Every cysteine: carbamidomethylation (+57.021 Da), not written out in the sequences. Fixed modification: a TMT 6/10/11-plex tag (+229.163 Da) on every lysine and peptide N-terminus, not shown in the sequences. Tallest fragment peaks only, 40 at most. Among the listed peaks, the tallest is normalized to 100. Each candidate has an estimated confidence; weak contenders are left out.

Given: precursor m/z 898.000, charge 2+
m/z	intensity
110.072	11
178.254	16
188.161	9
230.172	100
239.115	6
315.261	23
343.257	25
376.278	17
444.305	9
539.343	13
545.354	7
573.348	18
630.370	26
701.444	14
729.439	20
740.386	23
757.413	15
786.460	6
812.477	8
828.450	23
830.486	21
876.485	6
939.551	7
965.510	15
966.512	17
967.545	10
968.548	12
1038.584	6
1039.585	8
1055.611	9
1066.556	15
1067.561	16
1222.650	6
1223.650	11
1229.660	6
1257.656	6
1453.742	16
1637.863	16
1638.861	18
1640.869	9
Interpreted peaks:
ion	m/z
y1+	376.278
y2+	539.343
y3+	757.413
y4+	828.450
y5+	965.510
y6+	1066.556
y8+	1222.650
b1+	343.257
b2+	444.305
b3+	573.348
b4+	630.370
b5+	729.439
b6+	830.486
b7+	967.545
b8+	1038.584
y3-NH3+	740.386
b6-H2O+	812.477
a1+	315.261
a3+	545.354
a5+	701.444
a7+	939.551
internal TH	239.115
imm. H	110.072
whole tag	230.172
y5+ isotope	966.512
b7+ isotope	968.548
b8+ isotope	1039.585
y6+ isotope	1067.561
Peptide matches:
  ITEGVTHAW[+31.9898]YK [0.90]
Chemical formula: C77[13C]8H129N17[15N]2O23; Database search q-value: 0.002; Protein match: Hydrogen:quinone oxidoreductase (Dhaf_2742, B8FWF6); Residues: 298-308; Organism: Desulfitobacterium hafniense; Precursor neutral mass: 1793.985 Da; Order not fixed by the main ion series: none

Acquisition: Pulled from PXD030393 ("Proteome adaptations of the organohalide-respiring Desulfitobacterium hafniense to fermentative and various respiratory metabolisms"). Derived from Desulfitobacterium hafniense DCB-2. Sample conditions: strain: DCB-2; material: cells; extract: OFF-Gel peptide fraction; fraction: 09. The digest was prepared with trypsin. Fragment spectra were generated by HCD and measured on Orbitrap Fusion Lumos.